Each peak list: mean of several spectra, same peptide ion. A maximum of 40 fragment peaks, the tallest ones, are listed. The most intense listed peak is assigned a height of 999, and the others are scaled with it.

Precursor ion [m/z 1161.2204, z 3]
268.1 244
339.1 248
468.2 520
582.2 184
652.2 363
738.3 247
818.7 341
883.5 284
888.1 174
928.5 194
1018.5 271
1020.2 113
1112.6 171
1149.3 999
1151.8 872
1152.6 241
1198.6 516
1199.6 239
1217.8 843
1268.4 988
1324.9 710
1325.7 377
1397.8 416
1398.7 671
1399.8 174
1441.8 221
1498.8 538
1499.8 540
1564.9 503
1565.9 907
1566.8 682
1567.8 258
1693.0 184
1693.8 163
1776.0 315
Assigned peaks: y10 at 1112.6 | y13 +QAS at 1398.7 | y14 +T at 1499.8 | y19^2 at 1018.5 | y23^2 at 1217.8 | y24^2 +T at 1268.4 | y25^2 +L at 1324.9 | y17-H2O^2 at 888.1 | b5-NH3 at 468.2 | b6-NH3 at 582.2 | b9-H2O at 928.5 | y13 M+1 at 1399.8
Match: QPSATNSFLTGNIDNEVGHTQASSSFTSN(+0.98)SILR, probability 55%; alternatively QPSATNSFLTGNIDN(+0.98)EVGHTQASSSFTSNSILR, probability 20%; alternatively QPSATNSFLTGNIDNEVGHTQ(+0.98)ASSSFTSNSILR, probability 15%
The peaks do not settle the modification site.

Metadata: Sample organism: Zea mays. Fragmentation method: HCD. The fragment scans are low resolution (about ±0.5 m/z).